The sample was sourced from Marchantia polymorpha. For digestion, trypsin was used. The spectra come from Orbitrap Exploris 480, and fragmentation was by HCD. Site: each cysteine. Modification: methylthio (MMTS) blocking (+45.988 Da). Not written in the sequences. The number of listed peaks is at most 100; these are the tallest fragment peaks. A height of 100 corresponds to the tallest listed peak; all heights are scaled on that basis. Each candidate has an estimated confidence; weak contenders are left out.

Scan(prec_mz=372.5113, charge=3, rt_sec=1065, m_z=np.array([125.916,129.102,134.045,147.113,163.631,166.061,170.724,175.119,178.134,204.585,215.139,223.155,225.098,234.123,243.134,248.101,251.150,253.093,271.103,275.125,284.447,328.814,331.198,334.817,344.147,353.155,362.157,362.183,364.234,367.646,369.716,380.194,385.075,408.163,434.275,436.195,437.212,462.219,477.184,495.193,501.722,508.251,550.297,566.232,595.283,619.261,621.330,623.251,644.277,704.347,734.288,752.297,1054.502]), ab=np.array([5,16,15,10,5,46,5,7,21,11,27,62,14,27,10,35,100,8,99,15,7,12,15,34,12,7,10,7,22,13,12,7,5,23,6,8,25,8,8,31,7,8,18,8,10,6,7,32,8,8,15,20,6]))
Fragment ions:
b2+: 251.15
y2+: 271.10
a2+: 223.16
y4++: 248.10
y9+++: 334.82
y6+: 623.25
y4+: 495.19
internal-IE-CO: 215.14
internal-HIEG: 437.21
y3+: 408.16
b3+: 364.23
y7+: 752.30
b5+: 550.30
y1+: 134.05
y7-H2O+: 734.29
internal-HH: 275.13
internal-SH: 225.10
y7-H2O++: 367.65
internal-SHH-H2O: 344.15
y3++: 204.59
internal-SHH: 362.16
internal-IE: 243.13
y5+: 566.23
y2-H2O+: 253.09
y4-H2O+: 477.18
internal-HIE: 380.19
internal-HIE-H2O: 362.18
b6+: 621.33
y9++: 501.72
internal-GASH: 353.16
Likeliest peptide: LHIEGASHHD
ID confidence: almost certain, 99%
Chemical formula: C47H70N16O16; Bond coverage: 9 of 9; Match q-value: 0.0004; Source protein: Uncharacterized protein (AXG93_786s1030, A0A176WKC5); Termini: one end was not made by the enzyme; Residues whose order the peaks leave open: none